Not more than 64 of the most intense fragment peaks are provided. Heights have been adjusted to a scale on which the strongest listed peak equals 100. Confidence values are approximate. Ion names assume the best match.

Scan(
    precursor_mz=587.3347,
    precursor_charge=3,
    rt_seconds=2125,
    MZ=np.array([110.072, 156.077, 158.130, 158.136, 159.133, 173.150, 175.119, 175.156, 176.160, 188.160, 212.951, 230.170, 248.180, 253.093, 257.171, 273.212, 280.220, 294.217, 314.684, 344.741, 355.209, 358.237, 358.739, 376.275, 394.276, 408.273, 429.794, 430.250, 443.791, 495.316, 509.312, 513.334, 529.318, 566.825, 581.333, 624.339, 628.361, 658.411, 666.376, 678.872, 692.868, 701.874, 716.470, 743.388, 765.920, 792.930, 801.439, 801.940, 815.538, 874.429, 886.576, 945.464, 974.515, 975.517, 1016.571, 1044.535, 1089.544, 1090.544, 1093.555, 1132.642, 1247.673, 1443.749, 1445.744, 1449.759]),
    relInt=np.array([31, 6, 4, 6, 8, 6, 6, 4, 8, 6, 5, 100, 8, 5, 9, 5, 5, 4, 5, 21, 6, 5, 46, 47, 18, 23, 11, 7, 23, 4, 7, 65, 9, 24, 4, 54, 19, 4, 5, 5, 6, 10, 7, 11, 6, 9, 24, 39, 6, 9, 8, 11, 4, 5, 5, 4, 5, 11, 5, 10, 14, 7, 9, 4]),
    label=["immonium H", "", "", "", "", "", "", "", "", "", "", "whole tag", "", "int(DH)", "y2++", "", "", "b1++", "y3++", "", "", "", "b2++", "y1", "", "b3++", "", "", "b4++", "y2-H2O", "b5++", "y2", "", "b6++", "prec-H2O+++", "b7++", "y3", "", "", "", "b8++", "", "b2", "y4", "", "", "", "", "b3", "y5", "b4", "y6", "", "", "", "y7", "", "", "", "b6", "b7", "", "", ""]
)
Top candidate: [TMT6plex]-K[TMT6plex]EVAMDDHK[TMT6plex]
Conf.: 99%
Modifications: a TMT 6/10/11-plex tag on the N-terminus, a TMT 6/10/11-plex tag on K1 and a TMT 6/10/11-plex tag on K9
Formula: C68[13C]12H133N16[15N]3O22S
Intensity explained: 64%
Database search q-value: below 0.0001
Neutral mass: 1758.982 Da
Residues whose order the peaks leave open: none

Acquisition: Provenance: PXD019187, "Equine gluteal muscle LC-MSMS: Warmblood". This one is from Equus caballus. The sample: strain: Warmblood; material: gluteus medius muscle; mixed groups: myofibrillar myopathy and control horses in one TMT10 set; extract: RIPA buffer protein extract, tryptic peptides. The proteins underwent trypsin digestion. The instrument in this experiment was Q Exactive HF.